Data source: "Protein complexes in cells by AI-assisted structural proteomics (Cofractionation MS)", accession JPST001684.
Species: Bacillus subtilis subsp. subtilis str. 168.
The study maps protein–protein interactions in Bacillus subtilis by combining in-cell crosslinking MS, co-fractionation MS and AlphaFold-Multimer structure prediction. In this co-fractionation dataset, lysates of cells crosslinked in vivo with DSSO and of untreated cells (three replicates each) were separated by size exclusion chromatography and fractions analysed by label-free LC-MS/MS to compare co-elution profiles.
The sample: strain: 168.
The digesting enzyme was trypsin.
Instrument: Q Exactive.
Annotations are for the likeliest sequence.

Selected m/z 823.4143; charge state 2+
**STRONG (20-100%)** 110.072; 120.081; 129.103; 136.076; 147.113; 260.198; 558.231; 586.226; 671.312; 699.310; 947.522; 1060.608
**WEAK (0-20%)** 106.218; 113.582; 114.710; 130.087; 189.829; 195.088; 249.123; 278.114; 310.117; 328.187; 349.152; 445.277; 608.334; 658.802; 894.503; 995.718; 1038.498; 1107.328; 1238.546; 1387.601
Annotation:
mz,ion
147.113,y1
260.198,y2
445.277,y4
608.334,y5
947.522,y8
1060.608,y9
586.226,b5
699.310,b6
1038.498,b9
129.103,y1-H2O
130.087,y1-NH3
249.123,a2
558.231,a5
671.312,a6
195.088,int. GH
278.114,int. YN
310.117,int. DGH
349.152,int. YNA
110.072,imm H
120.081,imm F
136.076,imm Y
Candidates, best first: {"FEDGHLPEIYNAIK": "90%"}
Mods: none
Elemental formula: C76H112N18O23
Mass error: -0.4 ppm
Share of listed intensity explained: 87%
Bond coverage: 6 of 13
Protein's organism: Bacillus subtilis
Stretches of unproven order: F1-H5, P7-I9, N11-A12